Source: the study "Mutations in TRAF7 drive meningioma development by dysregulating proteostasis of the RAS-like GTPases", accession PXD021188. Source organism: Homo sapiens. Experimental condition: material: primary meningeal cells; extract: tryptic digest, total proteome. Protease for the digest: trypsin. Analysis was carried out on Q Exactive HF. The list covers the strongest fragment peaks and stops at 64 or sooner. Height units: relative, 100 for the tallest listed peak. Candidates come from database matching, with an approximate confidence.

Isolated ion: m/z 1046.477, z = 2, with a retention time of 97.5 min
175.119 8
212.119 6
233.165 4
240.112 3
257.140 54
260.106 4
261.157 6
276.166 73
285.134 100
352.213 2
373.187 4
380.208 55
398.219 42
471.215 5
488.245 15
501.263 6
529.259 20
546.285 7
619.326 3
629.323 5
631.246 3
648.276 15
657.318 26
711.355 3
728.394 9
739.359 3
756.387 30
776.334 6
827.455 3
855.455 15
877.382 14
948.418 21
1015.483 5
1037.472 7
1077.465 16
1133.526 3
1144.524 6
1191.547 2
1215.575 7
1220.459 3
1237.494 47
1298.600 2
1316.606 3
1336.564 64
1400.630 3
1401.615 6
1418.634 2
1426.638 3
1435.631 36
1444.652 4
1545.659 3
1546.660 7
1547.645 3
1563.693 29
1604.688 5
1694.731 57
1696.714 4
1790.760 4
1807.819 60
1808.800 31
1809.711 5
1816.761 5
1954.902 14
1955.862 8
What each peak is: 175.12: y(1), 276.17: y(2), 488.25: y(4), 648.28: y(5), 776.33: y(6), 877.38: y(7), 948.42: y(8), 1077.47: y(9), 1237.49: y(10), 1336.56: y(11), 1435.63: y(12), 1563.69: y(13), 1694.73: y(14), 1807.82: y(15), 1954.90: y(16), 285.13: b(2), 398.22: b(3), 529.26: b(4), 657.32: b(5), 756.39: b(6), 855.46: b(7), 1015.48: b(8), 1144.52: b(9), 1215.58: b(10), 1316.61: b(11), 1604.69: b(13), 1816.76: b(15), 373.19: y(3)-H2O, 471.22: y(4)-NH3, 631.25: y(5)-NH3, 1220.46: y(10)-NH3, 1546.66: y(13)-NH3, 380.21: b(3)-H2O, 739.36: b(6)-NH3, 1298.60: b(11)-H2O, 257.14: a(2), 501.26: a(4), 629.32: a(5), 728.39: a(6), 827.46: a(7), 1037.47: p-H2O++, 260.11: MQ internal
Top hit: HFIMQVVC(+57.02)EATQC(+57.02)PDTR [0.99]
Elemental formula: C87H138N26O28S3; Monoisotopic mass: 2090.9336 Da; Bonds covered: 15 of 16; From protein: Importin subunit beta-1 (KPNB1, Q14974); Order not fixed by the main ion series: P14-D15